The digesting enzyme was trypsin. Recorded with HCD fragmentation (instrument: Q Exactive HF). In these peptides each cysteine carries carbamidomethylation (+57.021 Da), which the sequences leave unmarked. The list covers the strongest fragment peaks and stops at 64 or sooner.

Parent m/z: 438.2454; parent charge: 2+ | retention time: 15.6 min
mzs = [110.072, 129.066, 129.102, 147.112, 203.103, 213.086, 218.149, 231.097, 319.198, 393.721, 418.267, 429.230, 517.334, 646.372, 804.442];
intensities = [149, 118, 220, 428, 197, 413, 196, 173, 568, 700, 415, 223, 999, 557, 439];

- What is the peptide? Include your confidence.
  AGTEVVTAK (confidence 99%)

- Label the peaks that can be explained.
  129.07: b2
129.10: y1-H2O
147.11: y1
203.10: TE-CO internal
213.09: TE-H2O internal
218.15: y2
231.10: TE internal
319.20: y3
393.72: y8-H2O^2
418.27: y4
517.33: y5
646.37: y6
804.44: y8

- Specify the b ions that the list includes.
  b2.

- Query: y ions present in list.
  y1, y2, y3, y4, y5, y6 and y8.

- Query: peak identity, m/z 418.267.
  At m/z 418.267 the ion is y4, which denotes the last 4 residues (VTAK), charge 1+.